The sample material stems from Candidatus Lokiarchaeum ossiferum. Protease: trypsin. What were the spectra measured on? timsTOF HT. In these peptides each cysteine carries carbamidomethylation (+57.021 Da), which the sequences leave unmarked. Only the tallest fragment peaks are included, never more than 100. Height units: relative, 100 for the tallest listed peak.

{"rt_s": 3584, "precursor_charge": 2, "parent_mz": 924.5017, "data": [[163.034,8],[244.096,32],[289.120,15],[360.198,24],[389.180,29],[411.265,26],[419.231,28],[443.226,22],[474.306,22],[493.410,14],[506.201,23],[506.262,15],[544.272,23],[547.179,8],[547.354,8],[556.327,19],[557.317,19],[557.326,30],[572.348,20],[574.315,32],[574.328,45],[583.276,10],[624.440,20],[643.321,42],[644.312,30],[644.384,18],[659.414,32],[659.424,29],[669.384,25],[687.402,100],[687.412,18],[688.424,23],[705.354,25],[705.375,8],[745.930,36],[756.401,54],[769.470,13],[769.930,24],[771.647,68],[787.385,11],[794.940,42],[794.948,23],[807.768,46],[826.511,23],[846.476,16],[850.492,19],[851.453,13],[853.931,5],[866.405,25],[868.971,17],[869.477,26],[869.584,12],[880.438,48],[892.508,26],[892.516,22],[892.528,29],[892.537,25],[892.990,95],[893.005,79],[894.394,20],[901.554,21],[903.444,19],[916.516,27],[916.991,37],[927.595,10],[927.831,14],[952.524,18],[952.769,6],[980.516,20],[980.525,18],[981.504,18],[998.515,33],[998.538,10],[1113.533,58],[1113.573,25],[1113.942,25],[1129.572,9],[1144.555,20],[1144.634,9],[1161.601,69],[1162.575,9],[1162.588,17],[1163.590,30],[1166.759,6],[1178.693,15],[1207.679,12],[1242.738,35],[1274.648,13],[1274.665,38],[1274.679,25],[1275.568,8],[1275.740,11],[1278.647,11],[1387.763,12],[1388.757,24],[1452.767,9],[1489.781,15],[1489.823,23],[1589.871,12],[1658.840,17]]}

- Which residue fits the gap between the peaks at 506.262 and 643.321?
  Measured gap 137.059 versus residue mass 137.059: a match to histidine (H).

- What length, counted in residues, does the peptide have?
  Number of residues: 16.

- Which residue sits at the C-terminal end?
  K = lysine.

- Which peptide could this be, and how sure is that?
  IM[+15.9949]VTLLYELIHSGNTK
Conf.: 99%

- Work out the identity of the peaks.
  [(360.198, "b3"), (419.231, "y4"), (443.226, "b4-H2O"), (506.262, "y5"), (556.327, "b5-H2O"), (574.328, "b5"), (643.321, "y6"), (659.424, "a6"), (687.412, "b6"), (756.401, "y7"), (850.492, "b7"), (851.453, "b15²⁺"), (869.477, "y8"), (892.508, "parent-CH4SO²⁺"), (980.516, "y9-H2O"), (981.504, "y9-NH3"), (998.538, "y9"), (1144.555, "y10-NH3"), (1161.601, "y10"), (1274.679, "y11"), (1387.763, "y12")]

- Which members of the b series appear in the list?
  b3, b5, b6, b7 and b15.